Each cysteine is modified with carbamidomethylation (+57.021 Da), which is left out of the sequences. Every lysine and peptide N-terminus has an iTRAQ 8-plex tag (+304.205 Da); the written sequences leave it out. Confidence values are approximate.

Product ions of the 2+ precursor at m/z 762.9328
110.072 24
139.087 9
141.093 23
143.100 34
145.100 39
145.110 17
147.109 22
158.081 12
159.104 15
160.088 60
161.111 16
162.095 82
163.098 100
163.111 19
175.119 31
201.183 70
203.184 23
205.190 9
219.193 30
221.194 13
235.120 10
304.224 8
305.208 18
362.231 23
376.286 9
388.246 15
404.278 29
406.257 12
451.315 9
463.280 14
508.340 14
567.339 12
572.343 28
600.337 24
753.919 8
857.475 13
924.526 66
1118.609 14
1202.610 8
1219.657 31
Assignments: 110.072 Imm-H, 376.286 a1, 404.278 b1, 451.315 y1, 508.340 y2, 567.339 b2, 753.919 parent-H2O²⁺, 857.475 y5
Plausible peptides:
1) VYTPHDGK 85%
2) TGHPGTVGPAGIR as its M+1 isotope 5%
Another sequence also explains some of the peaks.
Modified residues: only the fixed ones | Precursor mass error: -3.1 ppm | Matched intensity: 12% | Cleavages seen: 5 of 7 | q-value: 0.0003 | Protein: Spectrin beta chain, erythrocytic (SPTB, P11277) | Position in protein: 380-387 | Measured neutral mass: 1523.851 Da

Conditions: The sample was obtained from Homo sapiens. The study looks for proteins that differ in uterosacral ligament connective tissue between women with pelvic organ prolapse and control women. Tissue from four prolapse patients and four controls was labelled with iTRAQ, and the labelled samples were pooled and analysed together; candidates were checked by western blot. The sample: material: uterosacral ligament connective tissue. The enzyme used for digestion was trypsin. The data come from Q Exactive.